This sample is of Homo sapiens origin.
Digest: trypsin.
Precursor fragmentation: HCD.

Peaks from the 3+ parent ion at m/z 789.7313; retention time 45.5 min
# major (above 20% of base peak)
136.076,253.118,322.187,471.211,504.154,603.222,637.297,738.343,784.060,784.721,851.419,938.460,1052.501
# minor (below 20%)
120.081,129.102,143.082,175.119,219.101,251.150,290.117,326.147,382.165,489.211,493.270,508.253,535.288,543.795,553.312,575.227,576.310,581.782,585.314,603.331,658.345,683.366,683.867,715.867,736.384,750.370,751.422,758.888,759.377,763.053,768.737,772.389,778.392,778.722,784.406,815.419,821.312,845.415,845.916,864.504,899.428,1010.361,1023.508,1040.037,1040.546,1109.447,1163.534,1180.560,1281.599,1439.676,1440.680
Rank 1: AAM(+15.99)FKLHLGTTQNSLTEADFR
Assignment confidence: secure
Calculated mass: 2366.1689 Da; Mass error: +1.3 ppm; Intensity explained: 58%; Protein match: Vacuolar protein sorting-associated protein 4B (VPS4B, O75351); Protein positions: 307-327
Identified fragments:
120.081  F immonium
143.082  b2
175.119  y1
251.150  internal-LH
290.117  b3
322.187  y2
493.270  b9(2+)
508.253  y4
543.795  b10(2+)
581.782  y10-18(2+)
585.314  b11-18(2+)
637.297  y5
658.345  b12(2+)
738.343  y6
750.370  b14-17(2+)
751.422  b7-64
758.888  b14(2+)
784.060  parent-17(3+)
815.419  b7
845.415  y15(2+)
845.916  y15(2+) M+1
851.419  y7
864.504  b8-64
938.460  y8
1023.508  b19(2+)
1052.501  y9
1163.534  y10-17
1180.560  y10
1281.599  y11
1439.676  y13
1440.680  y13 M+1